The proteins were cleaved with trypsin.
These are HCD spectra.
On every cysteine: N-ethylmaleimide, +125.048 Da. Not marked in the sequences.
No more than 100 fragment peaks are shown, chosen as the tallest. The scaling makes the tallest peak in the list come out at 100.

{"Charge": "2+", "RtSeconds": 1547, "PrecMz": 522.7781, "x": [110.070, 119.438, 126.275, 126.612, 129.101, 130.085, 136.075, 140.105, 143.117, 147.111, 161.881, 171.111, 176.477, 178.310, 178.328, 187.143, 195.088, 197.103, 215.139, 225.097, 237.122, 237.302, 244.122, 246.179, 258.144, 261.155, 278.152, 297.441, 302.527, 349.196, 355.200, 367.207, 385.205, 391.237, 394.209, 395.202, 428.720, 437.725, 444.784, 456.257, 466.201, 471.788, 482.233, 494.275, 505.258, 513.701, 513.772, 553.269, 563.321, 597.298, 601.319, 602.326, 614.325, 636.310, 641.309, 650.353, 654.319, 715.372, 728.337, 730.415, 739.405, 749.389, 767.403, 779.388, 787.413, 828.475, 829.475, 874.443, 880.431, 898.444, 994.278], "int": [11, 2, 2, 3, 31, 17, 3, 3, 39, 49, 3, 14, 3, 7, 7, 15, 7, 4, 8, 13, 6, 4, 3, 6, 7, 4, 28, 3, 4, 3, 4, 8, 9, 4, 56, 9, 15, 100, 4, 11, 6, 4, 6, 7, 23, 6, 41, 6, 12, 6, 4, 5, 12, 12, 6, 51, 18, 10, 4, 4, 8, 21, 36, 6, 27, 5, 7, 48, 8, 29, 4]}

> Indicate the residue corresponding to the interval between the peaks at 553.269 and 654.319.
They sit 101.050 apart, and that matches threonine (T) (residue mass 101.048).

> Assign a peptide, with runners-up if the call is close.
GLSHSATLMK (99%)

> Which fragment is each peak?
437.73 y8++ | 394.21 y7++ | 650.35 y6+ | 147.11 y1+ | 874.44 y8+ | 513.77 parent-H2O++ | 143.12 a2+ | 767.40 b8+ | 129.10 y1-H2O+ | 898.44 b9+ | 278.15 y2+ | 787.41 y7+ | 749.39 b8-H2O+ | 654.32 b7+ | 130.09 y1-NH3+ | 428.72 y8-H2O++ | 187.14 internal TL-CO | 171.11 b2+ | 225.10 internal SH | 636.31 b7-H2O+ | 563.32 y5+ | 110.07 immonium H | 395.20 b4+ | 385.21 y7-H2O++ | 739.41 a8+ | 367.21 a4+ | 880.43 b9-H2O+ | 215.14 internal TL | 258.14 b3+ | 553.27 b6+ | 482.23 b5+ | 391.24 y3+ | 197.10 internal SH-CO

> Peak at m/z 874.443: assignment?
That's y8+ at m/z 874.443, in other words the last 8 residues (SHSATLMK), charge 1+.

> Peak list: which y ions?
y1, y2, y3, y5, y6, y7 and y8.